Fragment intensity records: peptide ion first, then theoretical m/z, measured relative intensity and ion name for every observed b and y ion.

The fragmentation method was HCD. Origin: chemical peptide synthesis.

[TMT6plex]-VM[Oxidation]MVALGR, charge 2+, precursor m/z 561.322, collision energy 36
175.119;1.00 <y1+>, 232.140;0.09 <y2+>, 329.239;0.42 <b1+>, 416.262;0.05 <y4+>, 476.274;0.09 <b2+>, 515.330;0.12 <y5+>
607.315;0.11 <b3+>, 646.370;0.19 <y6+>, 706.383;0.17 <b4+>, 777.420;0.28 <b5+>, 793.406;0.07 <y7+>, 890.504;0.08 <b6+>

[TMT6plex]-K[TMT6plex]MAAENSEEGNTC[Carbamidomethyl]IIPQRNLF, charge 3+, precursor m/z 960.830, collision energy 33
166.086;0.02 <y1+>, 294.218;0.02 <b1++>, 359.738;0.03 <b2++>, 387.716;0.04 <y6++>, 395.257;0.07 <b3++>, 430.775;0.05 <b4++>
444.259;0.01 <y7++>, 495.296;0.15 <b5++>, 549.314;0.05 <y4+>, 552.318;0.12 <b6++>, 587.428;0.05 <b1+>, 595.834;0.11 <b7++>
660.355;0.26 <b8++>, 677.373;0.04 <y5+>, 718.469;0.03 <b2+>, 724.876;0.23 <b9++>, 753.387;0.13 <b10++>, 774.426;1.00 <y6+>
789.506;0.05 <b3+>, 810.409;0.22 <b11++>, 860.543;0.01 <b4+>, 860.932;0.14 <b12++>, 887.510;0.19 <y7+>, 940.948;0.19 <b13++>
989.585;0.02 <b5+>, 997.490;0.14 <b14++>, 1000.594;0.09 <y8+>, 1054.032;0.12 <b15++>, 1103.628;0.04 <b6+>, 1160.625;0.11 <y9+>
1190.660;0.03 <b7+>, 1244.638;0.02 <b18++>, 1261.672;0.05 <y10+>, 1301.660;0.01 <b19++>, 1319.703;0.03 <b8+>, 1375.715;0.03 <y11+>
1432.737;0.05 <y12+>, 1448.746;0.03 <b9+>, 1561.779;0.02 <y13+>

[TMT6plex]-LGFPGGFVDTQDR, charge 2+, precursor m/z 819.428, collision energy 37
175.119;0.57 <y1+>, 290.146;0.05 <y2+>, 343.254;0.34 <b1+>, 400.276;0.57 <b2+>, 418.204;0.05 <y3+>, 519.252;1.00 <y4+>
546.259;0.03 <y10++>, 547.344;0.68 <b3+>, 634.279;0.07 <y5+>, 644.397;0.02 <b4+>, 701.418;0.06 <b5+>, 733.348;0.04 <y6+>
758.440;0.17 <b6+>, 880.416;0.02 <y7+>, 905.508;0.22 <b7+>, 937.437;0.06 <y8+>, 994.459;0.09 <y9+>, 1004.577;0.08 <b8+>
1091.512;0.63 <y10+>, 1119.604;0.28 <b9+>, 1220.651;0.03 <b10+>, 1238.580;0.07 <y11+>, 1295.601;0.31 <y12+>, 1348.710;0.01 <b11+>
1463.737;0.11 <b12+>

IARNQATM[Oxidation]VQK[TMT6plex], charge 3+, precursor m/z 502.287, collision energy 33
185.128;0.15 <b2+>, 252.671;0.07 <y2++>, 292.169;0.07 <b5++>, 302.205;0.06 <y3++>, 376.276;0.82 <y1+>, 378.212;0.10 <b7++>
451.729;0.13 <b8++>, 455.272;0.08 <b4+>, 504.334;1.00 <y2+>, 583.331;0.13 <b5+>, 603.403;0.58 <y3+>, 654.368;0.22 <b6+>
696.385;0.08 <y10++>, 750.438;0.07 <y4+>, 755.416;0.17 <b7+>, 902.451;0.15 <b8+>

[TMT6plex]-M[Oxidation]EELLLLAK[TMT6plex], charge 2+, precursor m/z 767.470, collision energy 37
376.276;0.84 <y1+>, 377.206;0.12 <b1+>, 447.313;1.00 <y2+>, 506.248;0.07 <b2+>, 560.397;0.91 <y3+>, 635.291;0.23 <b3+>
673.481;0.86 <y4+>, 748.375;0.21 <b4+>, 786.565;0.54 <y5+>, 861.459;0.30 <b5+>, 899.649;0.35 <y6+>, 974.543;0.25 <b6+>
1028.692;0.25 <y7+>, 1087.627;0.13 <b7+>, 1157.734;0.26 <y8+>

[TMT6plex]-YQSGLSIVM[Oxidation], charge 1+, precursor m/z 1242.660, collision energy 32
166.053;0.02 <y1+>, 265.122;0.04 <y2+>, 393.234;0.21 <b1+>, 521.292;0.34 <b2+>, 608.324;0.22 <b3+>, 665.346;0.38 <b4+>
778.430;0.60 <b5+>, 865.462;1.00 <b6+>, 978.546;0.65 <b7+>, 1077.614;0.53 <b8+>

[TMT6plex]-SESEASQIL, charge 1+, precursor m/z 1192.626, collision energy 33
317.202;0.13 <b1+>, 446.245;0.30 <b2+>, 533.277;0.21 <b3+>, 662.319;0.71 <b4+>, 733.357;0.58 <b5+>, 820.389;0.54 <b6+>
948.447;1.00 <b7+>, 1061.531;0.47 <b8+>

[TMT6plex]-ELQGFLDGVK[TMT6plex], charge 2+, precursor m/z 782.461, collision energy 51
359.213;1.00 <b1+>, 376.276;0.22 <y1+>, 472.297;0.25 <b2+>, 475.344;0.03 <y2+>, 532.366;0.14 <y3+>, 600.355;0.20 <b3+>
647.393;0.02 <y4+>, 657.377;0.16 <b4+>, 804.445;0.03 <b5+>, 1032.556;0.02 <b7+>

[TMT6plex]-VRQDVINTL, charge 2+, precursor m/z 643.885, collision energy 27
132.102;0.02 <y1+>, 233.150;0.20 <y2+>, 329.239;0.03 <b1+>, 347.193;0.09 <y3+>, 364.716;0.51 <b4++>, 414.250;0.17 <b5++>
460.277;0.02 <y4+>, 470.793;0.21 <b6++>, 485.340;0.02 <b2+>, 527.814;0.63 <b7++>, 559.345;0.05 <y5+>, 578.338;1.00 <b8++>
728.425;0.09 <b4+>, 827.494;0.07 <b5+>, 940.578;0.14 <b6+>, 958.532;0.02 <y8+>, 1054.621;0.08 <b7+>

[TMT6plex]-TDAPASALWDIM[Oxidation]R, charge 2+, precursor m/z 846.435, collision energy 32
175.119;0.23 <y1+>, 331.218;0.15 <b1+>, 435.238;0.23 <y3+>, 446.245;1.00 <b2+>, 517.282;0.38 <b3+>, 685.372;0.08 <b5+>
772.404;0.08 <b6+>, 843.441;0.23 <b7+>, 956.525;0.31 <b8+>, 1175.588;0.08 <y10+>, 1246.625;0.15 <y11+>, 1257.631;0.46 <b10+>

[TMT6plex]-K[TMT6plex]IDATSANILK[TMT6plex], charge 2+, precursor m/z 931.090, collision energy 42
376.276;1.00 <y1+>, 489.360;0.49 <y2+>, 494.316;0.07 <b5++>, 537.832;0.18 <b6++>, 573.350;0.16 <b7++>, 587.428;0.95 <b1+>
602.444;0.15 <y3+>, 630.372;0.36 <b8++>, 700.512;0.16 <b2+>, 716.487;0.12 <y4+>, 787.524;0.12 <y5+>, 815.539;0.89 <b3+>
874.556;0.14 <y6+>, 886.576;0.22 <b4+>, 975.604;0.05 <y7+>, 987.624;0.12 <b5+>, 1046.641;0.24 <y8+>, 1074.656;0.12 <b6+>
1145.693;0.12 <b7+>, 1161.668;0.06 <y9+>, 1259.736;0.44 <b8+>, 1274.752;0.05 <y10+>, 1372.820;0.11 <b9+>, 1485.904;0.04 <b10+>